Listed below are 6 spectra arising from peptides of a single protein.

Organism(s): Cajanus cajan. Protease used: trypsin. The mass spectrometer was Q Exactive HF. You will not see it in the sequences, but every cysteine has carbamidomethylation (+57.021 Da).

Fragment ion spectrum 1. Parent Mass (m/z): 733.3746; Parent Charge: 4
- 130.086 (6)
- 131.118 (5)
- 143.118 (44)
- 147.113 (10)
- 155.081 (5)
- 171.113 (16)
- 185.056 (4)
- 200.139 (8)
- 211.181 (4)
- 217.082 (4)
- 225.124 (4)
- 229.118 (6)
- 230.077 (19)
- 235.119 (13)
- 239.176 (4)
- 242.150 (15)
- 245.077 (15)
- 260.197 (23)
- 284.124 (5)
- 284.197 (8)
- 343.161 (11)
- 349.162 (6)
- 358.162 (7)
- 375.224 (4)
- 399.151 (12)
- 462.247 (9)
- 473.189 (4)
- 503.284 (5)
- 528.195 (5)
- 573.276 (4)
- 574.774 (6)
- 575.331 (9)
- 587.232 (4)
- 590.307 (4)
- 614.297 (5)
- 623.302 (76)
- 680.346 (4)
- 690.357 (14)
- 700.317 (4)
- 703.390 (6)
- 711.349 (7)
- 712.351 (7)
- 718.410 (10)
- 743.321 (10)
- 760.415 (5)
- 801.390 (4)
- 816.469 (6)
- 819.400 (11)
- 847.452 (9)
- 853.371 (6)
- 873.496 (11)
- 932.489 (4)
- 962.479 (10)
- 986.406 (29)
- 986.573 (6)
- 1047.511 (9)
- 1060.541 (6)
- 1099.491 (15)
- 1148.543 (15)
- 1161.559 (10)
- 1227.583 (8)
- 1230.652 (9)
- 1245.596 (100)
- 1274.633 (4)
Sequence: GILQPHNLIDELDNIPGEDESKQDLK [99%]
Interpreted peaks:
| m/z | ion |
|---|---|
| 130.09 | y1-NH3+ |
| 143.12 | a2+ |
| 147.11 | y1+ |
| 155.08 | internal PG |
| 171.11 | b2+ |
| 217.08 | internal ES |
| 229.12 | internal ID |
| 230.08 | internal DN |
| 235.12 | internal PH |
| 242.15 | internal LQ |
| 245.08 | internal DE |
| 260.20 | y2+ |
| 284.12 | internal PGE |
| 284.20 | b3+ |
| 343.16 | internal LDN |
| 349.16 | internal PHN |
| 358.16 | internal IDE |
| 375.22 | y3+ |
| 399.15 | internal PGED |
| 462.25 | internal PHNL |
| 473.19 | internal DELD |
| 503.28 | y4+ |
| 528.20 | internal PGEDE |
| 574.77 | y10++ |
| 575.33 | internal PHNLI |
| 614.30 | y11-H2O++ |
| 623.30 | y11++ |
| 690.36 | internal PHNLID |
| 718.41 | y6+ |
| 760.42 | b7+ |
| 847.45 | y7+ |
| 873.50 | b8+ |
| 962.48 | y8+ |
| 986.57 | b9+ |
| 1148.54 | y10+ |
| 1227.58 | y11-H2O+ |
| 1230.65 | b11+ |
| 1245.60 | y11+ |

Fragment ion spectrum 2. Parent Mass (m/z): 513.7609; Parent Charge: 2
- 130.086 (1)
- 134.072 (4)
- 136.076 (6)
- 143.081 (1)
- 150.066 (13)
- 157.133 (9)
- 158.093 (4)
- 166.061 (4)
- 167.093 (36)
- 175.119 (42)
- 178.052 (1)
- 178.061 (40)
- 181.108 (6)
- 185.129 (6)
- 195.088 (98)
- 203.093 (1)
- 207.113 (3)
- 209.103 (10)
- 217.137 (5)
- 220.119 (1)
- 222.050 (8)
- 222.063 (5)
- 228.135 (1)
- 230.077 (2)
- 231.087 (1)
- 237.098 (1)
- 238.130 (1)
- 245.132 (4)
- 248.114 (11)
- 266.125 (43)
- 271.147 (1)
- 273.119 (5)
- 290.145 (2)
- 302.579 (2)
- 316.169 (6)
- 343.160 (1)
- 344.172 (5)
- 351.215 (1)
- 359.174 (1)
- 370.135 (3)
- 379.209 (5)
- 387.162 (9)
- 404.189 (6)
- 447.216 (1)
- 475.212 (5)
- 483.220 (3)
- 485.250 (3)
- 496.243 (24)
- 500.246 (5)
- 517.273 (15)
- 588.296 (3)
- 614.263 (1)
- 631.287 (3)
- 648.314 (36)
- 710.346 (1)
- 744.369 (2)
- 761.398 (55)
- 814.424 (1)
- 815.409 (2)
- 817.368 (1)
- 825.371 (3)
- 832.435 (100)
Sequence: GHALMLNDR [99%]
Interpreted peaks:
| m/z | ion |
|---|---|
| 157.13 | internal AL-CO |
| 158.09 | y1-NH3+ |
| 167.09 | a2+ |
| 175.12 | y1+ |
| 181.11 | internal HA-CO |
| 185.13 | internal AL |
| 195.09 | b2+ |
| 209.10 | internal HA |
| 217.14 | internal LM-CO |
| 228.14 | internal LN |
| 230.08 | internal ND |
| 238.13 | a3+ |
| 245.13 | internal LM |
| 248.11 | b3-H2O+ |
| 266.13 | b3+ |
| 273.12 | y2-NH3+ |
| 290.15 | y2+ |
| 316.17 | internal ALM |
| 343.16 | internal LND |
| 351.22 | a4+ |
| 359.17 | internal MLN |
| 379.21 | b4+ |
| 387.16 | y3-NH3+ |
| 404.19 | y3+ |
| 485.25 | y8++ |
| 500.25 | y4-NH3+ |
| 517.27 | y4+ |
| 631.29 | y5-NH3+ |
| 648.31 | y5+ |
| 744.37 | y6-NH3+ |
| 761.40 | y6+ |
| 814.42 | y7-H2O+ |
| 815.41 | y7-NH3+ |
| 832.44 | y7+ |

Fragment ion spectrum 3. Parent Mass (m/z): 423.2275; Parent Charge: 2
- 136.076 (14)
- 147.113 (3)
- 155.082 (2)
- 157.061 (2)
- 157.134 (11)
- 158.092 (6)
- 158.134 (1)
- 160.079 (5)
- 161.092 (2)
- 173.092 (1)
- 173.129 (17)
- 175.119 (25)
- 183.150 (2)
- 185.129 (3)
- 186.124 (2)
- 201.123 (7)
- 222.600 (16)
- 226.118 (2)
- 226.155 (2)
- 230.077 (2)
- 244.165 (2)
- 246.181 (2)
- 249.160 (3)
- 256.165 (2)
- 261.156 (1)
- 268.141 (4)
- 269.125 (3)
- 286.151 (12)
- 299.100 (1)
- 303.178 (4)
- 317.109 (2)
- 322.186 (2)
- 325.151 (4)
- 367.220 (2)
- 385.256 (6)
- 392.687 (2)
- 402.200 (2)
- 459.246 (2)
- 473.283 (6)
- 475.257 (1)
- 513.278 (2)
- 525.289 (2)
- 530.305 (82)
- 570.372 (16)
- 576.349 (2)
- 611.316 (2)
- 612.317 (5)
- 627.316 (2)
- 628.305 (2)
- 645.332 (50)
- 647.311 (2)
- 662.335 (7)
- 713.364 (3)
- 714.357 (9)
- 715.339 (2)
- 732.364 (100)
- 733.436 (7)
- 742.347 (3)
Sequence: ISDGGLQR [99%]
Interpreted peaks:
| m/z | ion |
|---|---|
| 158.09 | y1-NH3+ |
| 173.13 | a2+ |
| 175.12 | y1+ |
| 201.12 | b2+ |
| 230.08 | internal DGG |
| 286.15 | y2-NH3+ |
| 303.18 | y2+ |
| 317.11 | internal SDGG |
| 473.28 | y4+ |
| 513.28 | y5-NH3+ |
| 530.31 | y5+ |
| 627.32 | y6-H2O+ |
| 628.31 | y6-NH3+ |
| 645.33 | y6+ |
| 714.36 | y7-H2O+ |
| 715.34 | y7-NH3+ |
| 732.36 | y7+ |

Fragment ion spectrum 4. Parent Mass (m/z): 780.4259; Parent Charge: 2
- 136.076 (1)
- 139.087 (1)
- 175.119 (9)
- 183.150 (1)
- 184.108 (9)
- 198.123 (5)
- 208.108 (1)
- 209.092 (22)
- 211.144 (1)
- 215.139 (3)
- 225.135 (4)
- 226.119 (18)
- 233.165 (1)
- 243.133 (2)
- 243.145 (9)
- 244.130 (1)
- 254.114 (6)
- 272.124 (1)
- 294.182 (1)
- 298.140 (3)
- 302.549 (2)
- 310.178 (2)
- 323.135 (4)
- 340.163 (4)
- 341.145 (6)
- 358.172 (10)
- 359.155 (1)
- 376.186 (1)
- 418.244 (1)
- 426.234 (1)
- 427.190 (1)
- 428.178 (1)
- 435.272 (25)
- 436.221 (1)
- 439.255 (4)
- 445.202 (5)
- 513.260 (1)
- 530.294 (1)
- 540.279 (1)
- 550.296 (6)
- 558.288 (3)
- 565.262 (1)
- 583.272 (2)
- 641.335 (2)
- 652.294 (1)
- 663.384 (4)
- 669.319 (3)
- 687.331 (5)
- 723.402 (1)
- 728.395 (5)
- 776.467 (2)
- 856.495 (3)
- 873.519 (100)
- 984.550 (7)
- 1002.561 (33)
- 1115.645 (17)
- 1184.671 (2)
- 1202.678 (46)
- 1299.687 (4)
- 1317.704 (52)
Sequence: NKDSLEPLLDFLR [99%]
Interpreted peaks:
| m/z | ion |
|---|---|
| 175.12 | y1+ |
| 183.15 | internal PL-CO |
| 211.14 | internal PL |
| 215.14 | internal LE-CO |
| 225.14 | b2-H2O+ |
| 226.12 | b2-NH3+ |
| 243.13 | internal LE |
| 243.15 | b2+ |
| 244.13 | internal KD |
| 340.16 | b3-H2O+ |
| 341.15 | b3-NH3+ |
| 358.17 | b3+ |
| 376.19 | internal LDF |
| 418.24 | y3-NH3+ |
| 427.19 | b4-H2O+ |
| 428.18 | b4-NH3+ |
| 435.27 | y3+ |
| 439.26 | internal PLLD |
| 445.20 | b4+ |
| 530.29 | a5+ |
| 540.28 | b5-H2O+ |
| 550.30 | y4+ |
| 558.29 | b5+ |
| 663.38 | y5+ |
| 669.32 | b6-H2O+ |
| 687.33 | b6+ |
| 723.40 | y12++ |
| 776.47 | y6+ |
| 856.50 | y7-NH3+ |
| 873.52 | y7+ |
| 984.55 | y8-H2O+ |
| 1002.56 | y8+ |
| 1115.65 | y9+ |
| 1184.67 | y10-H2O+ |
| 1202.68 | y10+ |
| 1299.69 | y11-H2O+ |
| 1317.70 | y11+ |

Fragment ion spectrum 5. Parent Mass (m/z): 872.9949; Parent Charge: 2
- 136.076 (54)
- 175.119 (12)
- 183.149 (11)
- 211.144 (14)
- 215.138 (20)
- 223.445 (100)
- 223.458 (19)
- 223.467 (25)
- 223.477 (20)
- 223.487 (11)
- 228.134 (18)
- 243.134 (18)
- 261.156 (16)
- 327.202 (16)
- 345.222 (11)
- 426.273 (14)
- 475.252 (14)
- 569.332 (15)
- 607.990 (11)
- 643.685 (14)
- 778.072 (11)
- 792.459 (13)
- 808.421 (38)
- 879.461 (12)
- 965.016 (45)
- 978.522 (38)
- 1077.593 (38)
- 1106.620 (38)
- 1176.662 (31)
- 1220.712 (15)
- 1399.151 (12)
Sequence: ELVNLVVVAGYIDVNK [99%]
Interpreted peaks:
| m/z | ion |
|---|---|
| 136.08 | Imm-Y |
| 215.14 | a2+ |
| 228.13 | internal NL |
| 243.13 | b2+ |
| 261.16 | y2+ |
| 327.20 | internal LVN |
| 426.27 | internal VNLV |
| 475.25 | y4+ |
| 569.33 | b5+ |
| 808.42 | y7+ |
| 879.46 | y8+ |
| 978.52 | y9+ |
| 1077.59 | y10+ |
| 1176.66 | y11+ |

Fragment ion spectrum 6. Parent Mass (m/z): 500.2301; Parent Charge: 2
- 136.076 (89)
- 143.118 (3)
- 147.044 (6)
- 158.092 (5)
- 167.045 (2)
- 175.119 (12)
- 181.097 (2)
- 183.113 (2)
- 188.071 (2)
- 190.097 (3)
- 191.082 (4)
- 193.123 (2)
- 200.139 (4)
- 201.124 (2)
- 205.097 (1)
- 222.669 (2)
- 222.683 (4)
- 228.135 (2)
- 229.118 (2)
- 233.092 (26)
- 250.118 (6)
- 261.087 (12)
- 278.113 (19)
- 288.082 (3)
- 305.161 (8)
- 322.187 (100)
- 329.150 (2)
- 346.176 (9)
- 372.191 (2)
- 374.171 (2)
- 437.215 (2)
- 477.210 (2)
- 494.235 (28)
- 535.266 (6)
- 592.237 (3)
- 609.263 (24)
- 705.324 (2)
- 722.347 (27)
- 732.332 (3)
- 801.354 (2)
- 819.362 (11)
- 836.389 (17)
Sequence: YNLDGDFR [99%]
Interpreted peaks:
| m/z | ion |
|---|---|
| 136.08 | Imm-Y |
| 158.09 | y1-NH3+ |
| 175.12 | y1+ |
| 200.14 | internal NL-CO |
| 201.12 | internal LD-CO |
| 228.14 | internal NL |
| 229.12 | internal LD |
| 250.12 | a2+ |
| 261.09 | b2-NH3+ |
| 278.11 | b2+ |
| 288.08 | internal DGD |
| 305.16 | y2-NH3+ |
| 322.19 | y2+ |
| 374.17 | b3-NH3+ |
| 437.22 | y3+ |
| 477.21 | y4-NH3+ |
| 494.24 | y4+ |
| 592.24 | y5-NH3+ |
| 609.26 | y5+ |
| 705.32 | y6-NH3+ |
| 722.35 | y6+ |
| 819.36 | y7-NH3+ |
| 836.39 | y7+ |

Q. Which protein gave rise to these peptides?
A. Sucrose synthase (KK1_027196, A0A151S836).

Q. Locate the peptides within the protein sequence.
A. GILQPHNLIDELDNIPGEDESKQDLK (41-66), NKDSLEPLLDFLR (174-186), GHALMLNDR (192-200), ELVNLVVVAGYIDVNK (603-618), YNLDGDFR (638-645), ISDGGLQR (743-750).

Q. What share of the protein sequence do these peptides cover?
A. 80 out of 835 residues (10%).